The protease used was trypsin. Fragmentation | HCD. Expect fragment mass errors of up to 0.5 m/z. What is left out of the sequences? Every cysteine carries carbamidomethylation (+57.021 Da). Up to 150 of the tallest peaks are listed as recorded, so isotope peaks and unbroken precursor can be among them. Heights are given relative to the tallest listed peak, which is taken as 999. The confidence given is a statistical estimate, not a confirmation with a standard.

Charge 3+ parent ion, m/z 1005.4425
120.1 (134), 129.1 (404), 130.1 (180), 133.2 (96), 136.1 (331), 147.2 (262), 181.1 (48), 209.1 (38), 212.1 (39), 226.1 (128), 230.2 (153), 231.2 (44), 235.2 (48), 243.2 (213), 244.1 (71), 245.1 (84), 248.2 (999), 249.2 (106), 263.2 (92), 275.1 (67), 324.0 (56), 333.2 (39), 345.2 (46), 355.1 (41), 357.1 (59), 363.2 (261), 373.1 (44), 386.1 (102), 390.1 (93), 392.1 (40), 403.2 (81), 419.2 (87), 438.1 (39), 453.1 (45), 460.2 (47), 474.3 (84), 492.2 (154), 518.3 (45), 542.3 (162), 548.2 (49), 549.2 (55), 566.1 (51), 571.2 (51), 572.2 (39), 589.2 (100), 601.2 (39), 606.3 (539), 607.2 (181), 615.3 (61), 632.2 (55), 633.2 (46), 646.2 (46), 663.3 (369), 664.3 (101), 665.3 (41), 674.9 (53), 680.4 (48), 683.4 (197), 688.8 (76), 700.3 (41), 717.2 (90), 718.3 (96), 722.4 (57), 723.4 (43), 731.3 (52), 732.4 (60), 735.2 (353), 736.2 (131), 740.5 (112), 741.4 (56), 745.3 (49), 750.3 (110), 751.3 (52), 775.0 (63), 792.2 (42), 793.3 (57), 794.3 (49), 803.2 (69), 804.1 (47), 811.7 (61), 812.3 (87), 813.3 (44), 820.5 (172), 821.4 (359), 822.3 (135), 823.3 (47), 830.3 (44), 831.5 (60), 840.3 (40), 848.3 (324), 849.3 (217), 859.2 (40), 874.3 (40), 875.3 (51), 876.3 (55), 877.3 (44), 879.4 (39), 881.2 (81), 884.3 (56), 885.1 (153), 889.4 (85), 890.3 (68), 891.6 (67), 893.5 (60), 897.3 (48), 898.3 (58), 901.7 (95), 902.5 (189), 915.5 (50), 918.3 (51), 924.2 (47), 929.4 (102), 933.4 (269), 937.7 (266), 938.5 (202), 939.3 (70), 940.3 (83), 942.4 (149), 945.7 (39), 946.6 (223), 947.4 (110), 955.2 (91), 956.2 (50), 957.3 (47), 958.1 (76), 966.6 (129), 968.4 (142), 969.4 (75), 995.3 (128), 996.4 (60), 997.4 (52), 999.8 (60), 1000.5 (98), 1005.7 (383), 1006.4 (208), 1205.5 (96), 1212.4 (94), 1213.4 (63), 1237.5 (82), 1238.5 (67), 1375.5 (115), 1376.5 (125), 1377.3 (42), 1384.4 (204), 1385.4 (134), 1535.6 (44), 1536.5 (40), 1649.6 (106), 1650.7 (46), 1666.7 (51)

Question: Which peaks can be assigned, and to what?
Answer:
m/z 248.2: y2
m/z 606.3: y5
m/z 129.1: y1-H2O
m/z 663.3: b5
m/z 821.4: b7
m/z 735.2: y6
m/z 136.1: imm. Y
m/z 848.3: y7
m/z 147.2: y1
m/z 363.2: y3
m/z 946.6: b15++
m/z 849.3: y7 isotope
m/z 1384.4: b22++
m/z 683.4: y11++ or y16+++
m/z 607.2: y5 isotope
m/z 820.5: y13++
m/z 542.3: b9++
m/z 492.2: y4
m/z 230.2: y2-H2O
m/z 885.1: b21+++
m/z 968.4: b8
m/z 822.3: b7 isotope
m/z 120.1: imm. F
m/z 736.2: y6 isotope
m/z 966.6: y15++
m/z 995.3: y8
m/z 1376.5: y22++
m/z 1375.5: b11
m/z 740.5: y12++
m/z 750.3: b6
m/z 1649.6: b13
m/z 664.3: b5 isotope
m/z 718.3: y6-NH3
m/z 1212.4: b10
m/z 263.2: b2
m/z 419.2: b3
m/z 889.4: b14++
m/z 474.3: y4-H2O
m/z 245.1: b2-H2O
m/z 1237.5: y10
m/z 969.4: b8 isotope
m/z 1238.5: y10 isotope
m/z 1213.4: b10 isotope
m/z 996.4: y8 isotope
m/z 751.3: b6 isotope
m/z 548.2: b4
m/z 235.2: a2
m/z 1650.7: b13 isotope
m/z 345.2: y3-H2O
m/z 1535.6: b12
m/z 1536.5: b12 isotope

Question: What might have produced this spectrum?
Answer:
* VYREDSAFDEYCNKNQFLENEDTK	99%

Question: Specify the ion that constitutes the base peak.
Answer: The peak at m/z 248.2 is the ion y2, which here means the last 2 residues (TK), charge 1+.